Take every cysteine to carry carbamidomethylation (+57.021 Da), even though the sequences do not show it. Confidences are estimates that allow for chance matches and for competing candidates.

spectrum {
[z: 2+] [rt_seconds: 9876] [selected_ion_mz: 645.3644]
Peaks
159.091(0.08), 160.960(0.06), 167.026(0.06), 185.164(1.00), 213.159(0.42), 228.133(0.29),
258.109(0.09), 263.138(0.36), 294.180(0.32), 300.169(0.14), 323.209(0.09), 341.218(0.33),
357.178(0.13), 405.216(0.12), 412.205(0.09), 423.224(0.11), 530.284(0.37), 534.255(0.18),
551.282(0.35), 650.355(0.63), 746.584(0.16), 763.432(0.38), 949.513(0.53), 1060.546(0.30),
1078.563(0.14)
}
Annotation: y2 +FK (294.180), y3 +E (423.224), y4 +Q (551.282), y5 +V (650.355), y6 +L (763.432), y7 +W (949.513), b2 +IV (213.159), b3 +Q (341.218), y3-H2O (405.216), y4-NH3 (534.255), y8-NH3 (1060.546), y8-H2O++ (530.284), b3-H2O (323.209), a2 (185.164), VQ internal (228.133), QE internal (258.109), WL internal (300.169), VQE internal (357.178), imm. W (159.091)
Sequence: IVQWLVQEFK
Chance of being right: 99%
Modified residues: none; Error: -2.9 ppm; Explained intensity: 87%; Measured neutral mass: 1288.714 Da; Order taken from the database: I1-V2, F9-K10

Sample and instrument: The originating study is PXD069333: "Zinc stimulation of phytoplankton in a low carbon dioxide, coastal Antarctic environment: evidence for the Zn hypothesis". Conditions of this sample: organism: marine phytoplankton community (marine metagenome); material: seawater particulate biomass on GFF filter; setting: coastal Antarctic surface ocean, shipboard incubation. The protease here was trypsin. Data were collected on Orbitrap Fusion.